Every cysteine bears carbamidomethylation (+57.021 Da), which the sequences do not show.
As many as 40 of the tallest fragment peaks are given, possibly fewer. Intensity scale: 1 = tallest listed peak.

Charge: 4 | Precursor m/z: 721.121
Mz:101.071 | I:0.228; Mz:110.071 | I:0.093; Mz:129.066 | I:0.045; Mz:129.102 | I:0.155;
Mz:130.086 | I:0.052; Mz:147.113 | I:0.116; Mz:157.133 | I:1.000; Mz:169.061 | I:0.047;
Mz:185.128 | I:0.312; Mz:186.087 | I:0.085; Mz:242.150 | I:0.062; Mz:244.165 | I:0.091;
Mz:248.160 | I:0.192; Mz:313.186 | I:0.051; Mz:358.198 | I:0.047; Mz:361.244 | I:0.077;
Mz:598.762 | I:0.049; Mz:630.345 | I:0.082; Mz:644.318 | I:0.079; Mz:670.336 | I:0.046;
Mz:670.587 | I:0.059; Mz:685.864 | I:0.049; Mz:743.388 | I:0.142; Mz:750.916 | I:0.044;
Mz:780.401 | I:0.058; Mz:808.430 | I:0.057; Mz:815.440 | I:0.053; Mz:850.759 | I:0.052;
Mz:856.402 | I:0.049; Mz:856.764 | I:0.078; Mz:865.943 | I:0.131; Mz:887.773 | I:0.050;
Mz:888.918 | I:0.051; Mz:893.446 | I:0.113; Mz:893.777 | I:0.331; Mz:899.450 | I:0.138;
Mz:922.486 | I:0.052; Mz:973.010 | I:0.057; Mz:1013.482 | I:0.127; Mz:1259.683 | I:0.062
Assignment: ALQETHQQTLDDLQAEEDKVNILTK selected as M+1
Estimated confidence: good, 90%
Alternative assignments: nothing close
PTMs: none | Chemical formula: C122H202N34O46 | Explained intensity: 66% | Bond coverage: 11 of 24 | Taxon: Homo sapiens | Neutral mass: 2880.455 Da (M+1 peak) | Residues whose order the peaks leave open: A1-L2, E4-Q8, L13-Q14, A15-I22
Peak annotations: {"101.07": "imm Q", "110.07": "imm H", "129.10": "y1-H2O", "130.09": "y1-NH3", "147.11": "y1", "157.13": "a2", "185.13": "b2", "242.15": "internal LQ", "248.16": "y2", "313.19": "b3", "361.24": "y3", "630.35": "y11(2+)", "685.86": "y12-NH3(2+)", "750.92": "y13(2+)", "808.43": "y14(2+)", "856.76": "y22(3+)", "865.94": "y15(2+)", "899.45": "y23(3+)", "922.49": "y16(2+)", "973.01": "y17(2+)", "1259.68": "y11"}

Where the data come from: The sample under study is from Homo sapiens. Cleavage enzyme: trypsin. Precursor fragmentation: HCD.